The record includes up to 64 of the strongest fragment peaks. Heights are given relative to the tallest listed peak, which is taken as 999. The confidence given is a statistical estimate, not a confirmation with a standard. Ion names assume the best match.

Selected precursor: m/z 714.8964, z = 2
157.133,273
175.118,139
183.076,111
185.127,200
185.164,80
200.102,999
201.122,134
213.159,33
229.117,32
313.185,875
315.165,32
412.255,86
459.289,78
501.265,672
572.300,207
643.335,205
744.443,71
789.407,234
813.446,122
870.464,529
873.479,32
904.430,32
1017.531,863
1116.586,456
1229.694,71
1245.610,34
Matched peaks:
b2 200.102
b3 313.185
y11 1017.531
y5 501.265
y10 870.464
internal IA-CO 157.133
y6 572.300
y7 643.335
internal IA 185.127
y9 813.446
b2-NH3 183.076
b4 412.255
internal LV-CO 185.164
y13 1229.694
internal LV 213.159
y3-H2O 315.165
Plausible peptides:
  AQLVFGGIAAPAGEK (prob. 99%)
Backbone bonds with an ion: 8 of 14
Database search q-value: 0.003
Precursor neutral mass: 1427.778 Da

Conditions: The protease used was trypsin. Instrument used: Q Exactive HF.